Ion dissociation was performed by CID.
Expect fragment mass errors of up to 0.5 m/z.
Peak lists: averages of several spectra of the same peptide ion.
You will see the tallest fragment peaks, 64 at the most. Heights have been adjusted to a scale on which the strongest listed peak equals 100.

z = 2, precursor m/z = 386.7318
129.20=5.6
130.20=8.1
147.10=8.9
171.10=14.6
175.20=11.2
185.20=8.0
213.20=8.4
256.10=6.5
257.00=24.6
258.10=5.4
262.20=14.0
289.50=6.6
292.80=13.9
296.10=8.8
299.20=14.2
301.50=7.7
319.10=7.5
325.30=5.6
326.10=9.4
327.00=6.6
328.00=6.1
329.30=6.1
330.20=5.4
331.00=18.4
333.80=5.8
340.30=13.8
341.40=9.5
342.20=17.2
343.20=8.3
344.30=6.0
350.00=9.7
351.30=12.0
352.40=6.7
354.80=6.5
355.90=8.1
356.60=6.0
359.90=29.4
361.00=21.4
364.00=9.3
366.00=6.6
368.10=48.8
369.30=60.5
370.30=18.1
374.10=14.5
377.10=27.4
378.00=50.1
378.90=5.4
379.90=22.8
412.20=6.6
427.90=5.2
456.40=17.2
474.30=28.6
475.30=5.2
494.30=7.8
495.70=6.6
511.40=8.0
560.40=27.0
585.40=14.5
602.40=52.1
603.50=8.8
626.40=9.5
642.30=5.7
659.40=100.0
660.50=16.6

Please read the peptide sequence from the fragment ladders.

Given a precursor m/z of 386.7318 and a charge of 2+, the neutral mass equals 771.449 Da.

Here is the y series, read from the C-terminus and starting from water plus a proton (19.018):
y1 147.10: +128.08 = K/Q
y2 262.20: +115.10 = D
y4 474.30: +212.10 = maybe D + P, or L/I + V; order not shown
y5 602.40: +128.10 = K/Q
y6 659.40: +57.00 = G
Remaining mass between the last y ion and MH+: 113.06 = L/I

b ladder (N-terminus first), start = proton (1.007):
b2 171.10: +170.09 = maybe A + V, or G + L/I; order not shown
b3 299.20: +128.10 = K/Q
b4 412.20: +113.00 = L/I
b5 511.40: +99.20 = V
b6 626.40: +115.00 = D
From the last b ion up to MH+ less water: 128.05 = K/Q

The matching peptide is IGQLVDK; 771.449 Da is its calculated mass. These steps cannot tell L from I or K from Q.

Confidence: 0.99
Matched peaks: 129.20 (y(1)-H2O); 147.10 (y(1)); 171.10 (b(2)); 262.20 (y(2)); 299.20 (b(3)); 378.00 (prec-H2O^2); 412.20 (b(4)); 474.30 (y(4)); 475.30 (y(4) 13C); 494.30 (b(5)-NH3); 511.40 (b(5)); 602.40 (y(5)); 603.50 (y(5) 13C); 626.40 (b(6)); 642.30 (y(6)-NH3); 659.40 (y(6)); 660.50 (y(6) 13C)